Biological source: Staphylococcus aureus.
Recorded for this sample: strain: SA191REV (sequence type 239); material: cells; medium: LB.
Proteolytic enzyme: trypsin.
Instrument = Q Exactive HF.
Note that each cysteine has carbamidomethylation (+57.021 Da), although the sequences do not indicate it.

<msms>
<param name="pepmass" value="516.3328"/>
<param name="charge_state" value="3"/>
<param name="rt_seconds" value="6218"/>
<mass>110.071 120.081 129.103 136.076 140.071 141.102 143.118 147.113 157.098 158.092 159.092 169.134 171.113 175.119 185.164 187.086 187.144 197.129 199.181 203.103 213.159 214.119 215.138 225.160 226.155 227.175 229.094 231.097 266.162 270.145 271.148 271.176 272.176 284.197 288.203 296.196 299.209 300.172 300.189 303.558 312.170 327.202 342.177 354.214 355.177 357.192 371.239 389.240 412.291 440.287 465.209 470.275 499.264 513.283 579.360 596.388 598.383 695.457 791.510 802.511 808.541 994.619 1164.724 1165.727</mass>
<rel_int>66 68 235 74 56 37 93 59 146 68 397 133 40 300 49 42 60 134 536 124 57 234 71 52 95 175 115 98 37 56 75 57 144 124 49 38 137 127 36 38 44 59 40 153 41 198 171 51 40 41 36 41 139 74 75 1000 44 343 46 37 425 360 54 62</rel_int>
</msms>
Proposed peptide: LLGVGLWLVPKPVR, probability 0.50; else LLGVGLWIVPKPVR, probability 0.50
These differ only by I and L, which have the same mass.
Precursor neutral mass: 1545.977 Da
Identified fragments under the best match:
596.39 y5
199.18 a2
808.54 y7
159.09 immonium W
994.62 y8
695.46 y6
175.12 y1
129.10 GV-CO internal
214.12 GVG internal
357.19 GLW internal
227.18 b2
371.24 y3
354.21 y3-NH3
157.10 GV internal
272.18 LW-CO internal
197.13 VP internal
169.13 VP-CO internal
300.17 LW internal
284.20 b3
226.16 PK internal
143.12 LG-CO internal
579.36 y5-NH3
158.09 y1-NH3
1165.73 y10 M+1
327.20 LGVG internal
213.16 LV internal
1164.72 y10
185.16 LV-CO internal
791.51 y7-NH3
470.28 GLWL internal
440.29 b5
171.11 LG internal
412.29 a5